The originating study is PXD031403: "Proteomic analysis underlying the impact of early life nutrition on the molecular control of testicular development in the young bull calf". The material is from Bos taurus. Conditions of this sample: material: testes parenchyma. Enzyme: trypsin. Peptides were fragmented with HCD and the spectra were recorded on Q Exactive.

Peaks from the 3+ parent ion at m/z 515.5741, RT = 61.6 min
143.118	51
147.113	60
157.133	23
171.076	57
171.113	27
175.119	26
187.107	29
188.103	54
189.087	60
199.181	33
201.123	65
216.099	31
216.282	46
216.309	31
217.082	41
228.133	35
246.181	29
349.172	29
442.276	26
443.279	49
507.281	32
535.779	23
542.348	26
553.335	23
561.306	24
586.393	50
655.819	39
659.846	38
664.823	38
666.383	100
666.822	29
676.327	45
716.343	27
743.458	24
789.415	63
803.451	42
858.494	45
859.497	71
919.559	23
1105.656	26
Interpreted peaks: y1 +K = 147.113 | y3 +SD = 349.172 | y8 2+ = 535.779 | y10 2+ +EE = 664.823 | b2 +SE = 217.082 | y10-H2O 2+ = 655.819 | a2 = 189.087
ID: SEEEFEK(cam)FISDK
Reliability: speculative, 35%
Neutral mass: 1543.700 Da